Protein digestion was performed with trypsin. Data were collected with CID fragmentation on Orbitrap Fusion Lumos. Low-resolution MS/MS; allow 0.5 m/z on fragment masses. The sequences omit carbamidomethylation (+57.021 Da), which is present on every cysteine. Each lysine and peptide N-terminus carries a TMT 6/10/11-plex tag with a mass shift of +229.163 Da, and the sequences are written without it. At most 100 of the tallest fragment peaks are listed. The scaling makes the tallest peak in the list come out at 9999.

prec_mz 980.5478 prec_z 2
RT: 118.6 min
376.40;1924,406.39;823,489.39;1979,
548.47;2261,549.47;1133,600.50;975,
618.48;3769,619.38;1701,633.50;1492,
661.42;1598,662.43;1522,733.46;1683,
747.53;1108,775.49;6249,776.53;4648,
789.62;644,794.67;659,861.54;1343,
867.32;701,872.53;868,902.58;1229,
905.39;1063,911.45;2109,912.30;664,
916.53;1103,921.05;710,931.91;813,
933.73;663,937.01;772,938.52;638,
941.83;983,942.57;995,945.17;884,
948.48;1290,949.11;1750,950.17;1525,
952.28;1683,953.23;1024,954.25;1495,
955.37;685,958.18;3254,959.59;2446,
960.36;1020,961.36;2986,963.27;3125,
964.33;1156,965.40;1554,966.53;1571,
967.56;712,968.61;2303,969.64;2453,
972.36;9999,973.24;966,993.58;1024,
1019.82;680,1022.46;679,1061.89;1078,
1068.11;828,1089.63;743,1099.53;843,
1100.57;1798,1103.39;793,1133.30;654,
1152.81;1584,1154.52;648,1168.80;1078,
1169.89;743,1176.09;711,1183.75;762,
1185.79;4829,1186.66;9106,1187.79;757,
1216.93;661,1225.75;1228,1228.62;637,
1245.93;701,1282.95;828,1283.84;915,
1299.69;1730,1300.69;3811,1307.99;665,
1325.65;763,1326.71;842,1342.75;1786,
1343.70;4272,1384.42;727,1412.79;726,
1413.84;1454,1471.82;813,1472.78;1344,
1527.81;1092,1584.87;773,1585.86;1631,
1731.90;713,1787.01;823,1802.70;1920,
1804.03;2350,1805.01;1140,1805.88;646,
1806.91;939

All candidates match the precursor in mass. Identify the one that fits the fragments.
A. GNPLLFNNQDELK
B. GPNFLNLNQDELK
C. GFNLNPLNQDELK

The answer is C, GFNLNPLNQDELK.

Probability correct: 0.99
Matched peaks: 376.40 is y1 | 489.39 is y2 | 618.48 is y3 | 733.46 is y4 | 861.54 is y5 | 1185.79 is y8 | 1299.69 is y9 | 1412.79 is y10 | 548.47 is b3 | 661.42 is b4 | 775.49 is b5 | 872.53 is b6 | 1099.53 is b8 | 1342.75 is b10 | 1471.82 is b11 | 1584.87 is b12 | 600.50 is y3-18 | 968.61 is b7-17 | 1325.65 is b10-17 | 406.39 is a2 | 633.50 is a4 | 747.53 is a5 | 619.38 is y3 iso1